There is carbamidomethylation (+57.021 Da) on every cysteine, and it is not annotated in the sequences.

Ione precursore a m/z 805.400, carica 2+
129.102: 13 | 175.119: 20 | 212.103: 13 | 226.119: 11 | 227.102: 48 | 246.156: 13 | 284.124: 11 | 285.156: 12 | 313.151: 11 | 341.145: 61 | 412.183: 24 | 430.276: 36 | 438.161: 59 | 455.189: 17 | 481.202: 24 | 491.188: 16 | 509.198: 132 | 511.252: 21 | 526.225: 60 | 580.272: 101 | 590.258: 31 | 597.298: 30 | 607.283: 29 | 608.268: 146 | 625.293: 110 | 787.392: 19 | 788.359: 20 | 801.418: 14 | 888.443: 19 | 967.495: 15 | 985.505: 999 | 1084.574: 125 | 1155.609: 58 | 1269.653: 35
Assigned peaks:
  175.119 y1 +R
  246.156 y2 +A
  430.276 y4 +AI
  801.418 y8
  985.505 y10 +PS
  1084.574 y11 +V
  1155.609 y12 +A
  1269.653 y13 +N
  212.103 b3 +GGP
  341.145 b4 +E
  455.189 b5 +N
  526.225 b6 +A
  625.293 b7 +V
  967.495 y10-H2O
  438.161 b5-NH3
  509.198 b6-NH3
  607.283 b7-H2O
  608.268 b7-NH3
  313.151 a4
  597.298 a7
  227.102 int. PE
  284.124 int. GPE
  285.156 int. NAV
  412.183 int. PENA
  511.252 int. PENAV
Proposed peptides:
* GGPENAVPSGQADAIAR (99%)
Modifications: none; Elemental formula: C66H108N22O25; Share of listed intensity explained: 89%; Cleavages seen: 9 of 16; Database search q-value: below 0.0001; Neutral mass: 1608.785 Da; Residues whose order the peaks leave open: G1-P3, P8-S9, G10-D13, A14-I15

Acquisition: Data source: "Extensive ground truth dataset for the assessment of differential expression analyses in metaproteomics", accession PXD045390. The peptides come from proteins digested with trypsin. Spectra were acquired by HCD fragmentation; the instrument was Orbitrap Exploris 480.